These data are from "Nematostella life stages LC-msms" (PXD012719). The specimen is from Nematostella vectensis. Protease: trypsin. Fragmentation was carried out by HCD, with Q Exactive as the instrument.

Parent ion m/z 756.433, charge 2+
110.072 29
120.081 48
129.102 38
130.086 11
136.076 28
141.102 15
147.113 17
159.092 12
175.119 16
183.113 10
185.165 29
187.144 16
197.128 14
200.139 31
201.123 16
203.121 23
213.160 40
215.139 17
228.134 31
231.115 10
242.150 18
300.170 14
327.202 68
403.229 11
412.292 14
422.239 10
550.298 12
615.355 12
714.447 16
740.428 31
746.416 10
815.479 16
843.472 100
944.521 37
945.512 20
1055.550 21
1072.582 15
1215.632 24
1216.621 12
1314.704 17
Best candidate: VLNIQTPPVFGQAK (prob. 99%)
Mods: none | Calculated mass: 1510.8508 Da | Matched intensity: 62% | Bond coverage: 9 of 13 | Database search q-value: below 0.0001 | Measured neutral mass: 1510.851 Da
Annotated peaks: y8 at 843.472; b3 at 327.202; immonium F at 120.081; b2 at 213.160; y1-H2O at 129.102; y9 at 944.521; internal LN at 228.134; y2-H2O at 200.139; a2 at 185.165; y10-NH3 at 1055.550; internal IQ at 242.150; y1 at 147.113; y2-NH3 at 201.123; y10 at 1072.582; internal PV at 197.128; y5 at 550.298; y4 at 403.229; y1-NH3 at 130.086; y8++ at 422.239; y7 at 746.416